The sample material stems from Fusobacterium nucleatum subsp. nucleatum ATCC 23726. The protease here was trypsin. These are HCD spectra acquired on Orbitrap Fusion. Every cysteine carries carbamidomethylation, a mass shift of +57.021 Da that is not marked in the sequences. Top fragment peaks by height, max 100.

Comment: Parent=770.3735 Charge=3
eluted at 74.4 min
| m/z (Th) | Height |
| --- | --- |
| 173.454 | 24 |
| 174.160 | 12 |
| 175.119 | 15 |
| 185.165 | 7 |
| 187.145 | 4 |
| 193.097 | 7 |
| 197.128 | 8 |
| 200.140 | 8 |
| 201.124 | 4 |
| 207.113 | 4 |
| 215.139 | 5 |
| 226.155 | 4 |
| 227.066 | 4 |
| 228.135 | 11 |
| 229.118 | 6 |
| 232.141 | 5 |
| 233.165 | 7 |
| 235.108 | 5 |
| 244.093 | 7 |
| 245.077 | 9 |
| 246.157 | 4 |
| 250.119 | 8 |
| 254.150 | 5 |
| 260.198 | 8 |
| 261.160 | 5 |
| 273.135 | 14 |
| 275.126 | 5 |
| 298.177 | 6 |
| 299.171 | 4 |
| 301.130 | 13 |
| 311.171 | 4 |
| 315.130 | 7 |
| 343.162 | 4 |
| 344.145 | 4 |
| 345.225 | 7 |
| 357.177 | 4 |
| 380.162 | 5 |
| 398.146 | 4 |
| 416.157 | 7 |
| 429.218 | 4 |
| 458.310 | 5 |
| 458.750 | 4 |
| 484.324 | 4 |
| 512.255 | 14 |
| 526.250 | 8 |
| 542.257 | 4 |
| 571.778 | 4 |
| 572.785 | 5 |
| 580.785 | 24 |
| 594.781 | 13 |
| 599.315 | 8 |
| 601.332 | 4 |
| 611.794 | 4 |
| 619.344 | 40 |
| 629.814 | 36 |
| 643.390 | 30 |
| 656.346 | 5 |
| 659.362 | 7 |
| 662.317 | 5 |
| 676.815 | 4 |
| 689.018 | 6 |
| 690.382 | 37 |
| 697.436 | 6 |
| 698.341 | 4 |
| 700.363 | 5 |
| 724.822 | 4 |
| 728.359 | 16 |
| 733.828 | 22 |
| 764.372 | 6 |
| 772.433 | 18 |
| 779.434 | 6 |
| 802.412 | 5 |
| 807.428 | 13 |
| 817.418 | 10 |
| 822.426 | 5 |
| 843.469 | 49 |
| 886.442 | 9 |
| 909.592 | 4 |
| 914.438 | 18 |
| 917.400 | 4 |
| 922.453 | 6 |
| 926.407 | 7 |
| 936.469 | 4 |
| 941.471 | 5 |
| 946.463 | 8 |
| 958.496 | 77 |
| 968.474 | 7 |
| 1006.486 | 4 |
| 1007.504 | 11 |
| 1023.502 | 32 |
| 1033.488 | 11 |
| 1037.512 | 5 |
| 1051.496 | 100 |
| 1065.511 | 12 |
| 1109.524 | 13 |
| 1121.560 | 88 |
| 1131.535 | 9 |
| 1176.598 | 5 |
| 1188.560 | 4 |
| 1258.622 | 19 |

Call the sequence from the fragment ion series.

From precursor m/z 770.3735 and charge 3+, the neutral mass comes to 2308.099 Da.

From a start of water plus a proton (19.018), the y ions read from the C-terminal end:
y1 175.119: +156.101 = R
y2 232.141: +57.022 = G
y3 345.225: +113.084 = L/I
y4 458.310: +113.085 = L/I
y6 643.390: +185.080 = perhaps A + N, or G + Q (order unknown)
y7 772.433: +129.043 = E
y8 843.469: +71.036 = A
y9 958.496: +115.027 = D
y10 1121.560: +163.064 = Y
y11 1258.622: +137.062 = H
Whole peptide (MH+) minus the last y ion: 1050.48 = a stretch that the mass alone does not identify

b ladder (N-terminus first), start = proton (1.007):
b2 245.077: +244.070 = perhaps D + E, or M(+15.99) + P (order unknown)
b3 344.145: +99.068 = V
b5 599.315: +255.170 = perhaps R + V (order unknown)
b6 728.359: +129.044 = E
b7 914.438: +186.079 = W
b8 1051.496: +137.058 = H
b9 1188.560: +137.064 = H

Sequence with mass gaps: [gap 244.070]V[gap 255.170]EWHHYDAE[gap 185.080]LLGR. Read L as L or I.

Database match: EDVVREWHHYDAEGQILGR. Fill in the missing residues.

- ED: calculated 244.070, observed 244.070
- VR: calculated 255.170, observed 255.170
- GQ: calculated 185.080, observed 185.080
The peptide's calculated mass is 2308.098 Da.

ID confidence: 99%
What each peak is:
175.119: y1
232.141: y2
345.225: y3
458.310: y4
643.390: y6
772.433: y7
843.469: y8
958.496: y9
1121.560: y10
1258.622: y11
629.814: y11²⁺
698.341: y12²⁺
689.018: y17³⁺
245.077: b2
344.145: b3
599.315: b5
728.359: b6
914.438: b7
1051.496: b8
526.250: b8²⁺
1188.560: b9
594.781: b9²⁺
733.828: b11²⁺
926.407: b15²⁺
941.471: y9-NH3
227.066: b2-H2O
1033.488: b8-H2O
724.822: b11-H2O²⁺
917.400: b15-H2O²⁺
700.363: a6
886.442: a7
1023.502: a8
764.372: prec-H2O³⁺
273.135: internal HY-CO
275.126: internal HH
299.171: internal GQI
301.130: internal HY
315.130: internal EGQ
416.157: internal HYD